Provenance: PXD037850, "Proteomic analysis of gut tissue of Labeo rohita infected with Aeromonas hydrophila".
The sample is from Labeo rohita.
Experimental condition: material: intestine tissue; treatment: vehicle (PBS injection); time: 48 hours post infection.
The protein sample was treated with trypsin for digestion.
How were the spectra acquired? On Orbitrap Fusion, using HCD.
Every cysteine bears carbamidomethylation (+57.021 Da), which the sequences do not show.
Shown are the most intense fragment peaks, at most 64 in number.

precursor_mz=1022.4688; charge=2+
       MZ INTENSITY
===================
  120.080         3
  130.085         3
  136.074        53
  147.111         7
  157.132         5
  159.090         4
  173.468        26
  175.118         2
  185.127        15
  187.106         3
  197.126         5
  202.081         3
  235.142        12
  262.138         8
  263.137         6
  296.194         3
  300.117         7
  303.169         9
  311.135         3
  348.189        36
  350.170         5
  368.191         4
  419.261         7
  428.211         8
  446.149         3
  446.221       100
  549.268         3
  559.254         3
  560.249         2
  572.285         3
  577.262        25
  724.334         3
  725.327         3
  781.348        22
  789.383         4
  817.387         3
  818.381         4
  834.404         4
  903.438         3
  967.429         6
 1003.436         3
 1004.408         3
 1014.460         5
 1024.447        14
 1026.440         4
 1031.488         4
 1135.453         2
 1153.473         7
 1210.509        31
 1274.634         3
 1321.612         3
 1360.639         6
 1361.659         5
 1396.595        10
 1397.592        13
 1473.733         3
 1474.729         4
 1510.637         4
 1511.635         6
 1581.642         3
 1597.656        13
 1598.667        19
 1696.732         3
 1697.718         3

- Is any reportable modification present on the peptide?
  None.

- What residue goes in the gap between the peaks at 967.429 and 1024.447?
  With a residue mass of 57.021, glycine (G) matches the gap of 57.018.

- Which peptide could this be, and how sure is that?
  LAYVSNWGEGWGFMPSDK
Match confidence: confident
Other candidates: n/a

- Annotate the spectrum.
  147.111 → y1
262.138 → y2
446.221 → y4
577.262 → y5
724.334 → y6
781.348 → y7
967.429 → y8
1024.447 → y9
1210.509 → y11
1396.595 → y12
1510.637 → y13
1597.656 → y14
1696.732 → y15
185.127 → b2
348.189 → b3
834.404 → b7
130.085 → y1-NH3
428.211 → y4-H2O
559.254 → y5-H2O
817.387 → b7-NH3
1003.436 → b9-NH3
157.132 → a2
187.106 → internal VS
202.081 → internal SN
235.142 → internal YV-CO
263.137 → internal YV
300.117 → internal PSD
350.170 → internal YVS
120.080 → immonium F
136.074 → immonium Y
159.090 → immonium W
1397.592 → y12 iso1
1511.635 → y13 iso1
1598.667 → y14 iso1